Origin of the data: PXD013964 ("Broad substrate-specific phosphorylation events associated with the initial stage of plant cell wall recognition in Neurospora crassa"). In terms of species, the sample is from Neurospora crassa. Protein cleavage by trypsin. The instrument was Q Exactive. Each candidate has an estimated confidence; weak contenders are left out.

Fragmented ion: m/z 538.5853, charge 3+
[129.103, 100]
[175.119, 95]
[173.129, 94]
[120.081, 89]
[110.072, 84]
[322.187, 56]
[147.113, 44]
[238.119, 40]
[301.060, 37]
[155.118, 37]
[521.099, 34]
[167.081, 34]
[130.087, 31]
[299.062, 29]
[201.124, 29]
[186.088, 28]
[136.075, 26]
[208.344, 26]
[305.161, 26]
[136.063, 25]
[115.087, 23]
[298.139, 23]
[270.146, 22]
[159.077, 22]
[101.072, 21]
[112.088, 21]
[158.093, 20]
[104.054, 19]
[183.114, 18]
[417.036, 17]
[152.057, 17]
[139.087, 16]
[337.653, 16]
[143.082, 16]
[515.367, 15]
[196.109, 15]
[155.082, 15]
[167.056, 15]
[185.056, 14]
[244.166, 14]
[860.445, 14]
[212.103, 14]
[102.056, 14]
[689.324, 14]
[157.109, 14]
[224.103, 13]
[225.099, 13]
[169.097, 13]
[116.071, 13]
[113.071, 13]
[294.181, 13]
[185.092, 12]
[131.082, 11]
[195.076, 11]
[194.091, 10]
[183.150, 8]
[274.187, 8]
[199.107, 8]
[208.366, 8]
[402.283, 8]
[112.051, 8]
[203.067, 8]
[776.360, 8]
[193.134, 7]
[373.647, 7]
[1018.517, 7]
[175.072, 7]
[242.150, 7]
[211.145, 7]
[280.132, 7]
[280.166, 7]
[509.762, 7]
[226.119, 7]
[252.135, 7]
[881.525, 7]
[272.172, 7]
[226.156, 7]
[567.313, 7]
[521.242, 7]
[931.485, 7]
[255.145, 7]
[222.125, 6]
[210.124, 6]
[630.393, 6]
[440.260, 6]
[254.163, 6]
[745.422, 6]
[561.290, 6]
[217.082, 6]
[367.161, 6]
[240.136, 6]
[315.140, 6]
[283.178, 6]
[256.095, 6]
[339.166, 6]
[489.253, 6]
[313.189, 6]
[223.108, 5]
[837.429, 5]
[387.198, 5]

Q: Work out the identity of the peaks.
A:
y1+ +R	175.119
y2+ +V	274.187
y3+ +K	402.283
y4+ +L	515.367
y5+ +D	630.393
y6+ +D	745.422
y7+ +D	860.445
y8+ +A	931.485
y9+ +S	1018.517
y9++	509.762
b2+ +SL	201.124
y1-H2O+	157.109
y1-NH3+	158.093
y3-NH3++	193.134
b2-H2O+	183.114
b3-H3PO4+	270.146
a2+	173.129
R-NH3 immonium	112.088

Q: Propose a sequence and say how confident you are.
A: SLS(+79.97)LDSADDDLKVR [85%] / S(+79.97)LSLDSADDDLKVR [10%]
The doubt is over which residue is modified.

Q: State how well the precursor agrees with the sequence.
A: The m/z should be 538.5855 in theory, so the error is -0.3 ppm.